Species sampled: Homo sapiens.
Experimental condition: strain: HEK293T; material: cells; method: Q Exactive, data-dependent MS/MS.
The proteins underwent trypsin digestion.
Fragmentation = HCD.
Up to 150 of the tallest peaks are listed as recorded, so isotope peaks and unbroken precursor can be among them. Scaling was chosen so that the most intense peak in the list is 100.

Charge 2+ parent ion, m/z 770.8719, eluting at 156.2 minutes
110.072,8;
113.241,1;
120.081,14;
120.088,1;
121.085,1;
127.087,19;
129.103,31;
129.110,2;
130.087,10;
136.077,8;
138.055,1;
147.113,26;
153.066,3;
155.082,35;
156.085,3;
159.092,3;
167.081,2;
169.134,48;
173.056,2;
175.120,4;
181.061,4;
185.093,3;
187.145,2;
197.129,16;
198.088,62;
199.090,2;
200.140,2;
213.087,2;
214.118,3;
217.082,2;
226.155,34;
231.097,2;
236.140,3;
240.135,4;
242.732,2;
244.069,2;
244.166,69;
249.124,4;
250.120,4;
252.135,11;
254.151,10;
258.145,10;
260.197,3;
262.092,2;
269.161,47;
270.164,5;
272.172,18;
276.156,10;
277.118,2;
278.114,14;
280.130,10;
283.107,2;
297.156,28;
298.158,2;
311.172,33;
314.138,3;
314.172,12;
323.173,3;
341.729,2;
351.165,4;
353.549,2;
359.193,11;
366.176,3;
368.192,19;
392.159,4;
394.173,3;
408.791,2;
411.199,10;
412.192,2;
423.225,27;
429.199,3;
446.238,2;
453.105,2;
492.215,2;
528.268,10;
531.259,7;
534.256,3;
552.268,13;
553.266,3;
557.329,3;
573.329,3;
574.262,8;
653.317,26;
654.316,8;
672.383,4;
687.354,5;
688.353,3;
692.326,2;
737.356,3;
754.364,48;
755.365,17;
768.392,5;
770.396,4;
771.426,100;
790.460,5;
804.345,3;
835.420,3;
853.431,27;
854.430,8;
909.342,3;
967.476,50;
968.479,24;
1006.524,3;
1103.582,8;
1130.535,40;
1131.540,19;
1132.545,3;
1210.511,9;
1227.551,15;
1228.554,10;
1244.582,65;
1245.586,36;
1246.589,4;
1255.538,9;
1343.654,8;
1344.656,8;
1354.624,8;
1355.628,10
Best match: [Carbamyl]-GPVNYNVTTEFEK
Conf.: 99%
Modifications: carbamylation on the N-terminus
Theoretical neutral mass: 1539.7205 Da
Explained intensity: 62%
Cleavages seen: 11 of 12
From protein: GPALPP motifs-containing protein 1 (GPALPP1, Q8IXQ4)
Species: Homo sapiens
What each peak is: y1+ +K (147.11), y2+ +E (276.16), y3+ +F (423.23), y4+ +E (552.27), y5+ +T (653.32), y6+ +T (754.36), y7+ +V (853.43), y8+ +N (967.48), y9+ +Y (1130.54), y10+ +N (1244.58), y11+ +V (1343.65), b2+ +[Carbamyl]-GP (198.09), b3+ +V (297.16), b4+ +N (411.20), b5+ +Y (574.26), y1-H2O+ (129.10), y1-NH3+ (130.09), y2-H2O+ (258.15), y4-H2O+ (534.26), y7-H2O+ (835.42), y10-NH3+ (1227.55), b4-NH3+ (394.17), a3+ (269.16), internal PV-CO (169.13), internal PV (197.13), internal TE-H2O (213.09), internal VN (214.12), internal TE (231.10), internal EF-CO (249.12), internal NY-CO (250.12), internal EF (277.12), internal NY (278.11), internal PVN (311.17), internal NYN (392.16), immonium F (120.08), immonium Y (136.08), immonium F 13C (121.09), b2+ 13C (199.09), a3+ 13C (270.16), b3+ 13C (298.16), y4+ 13C (553.27), y5+ 13C (654.32), y6+ 13C (755.37), y7+ 13C (854.43), y8+ 13C (968.48), y9+ 13C (1131.54), y9+ 13C2 (1132.55), y10-NH3+ 13C (1228.55), y10+ 13C (1245.59), y10+ 13C2 (1246.59), y11+ 13C (1344.66)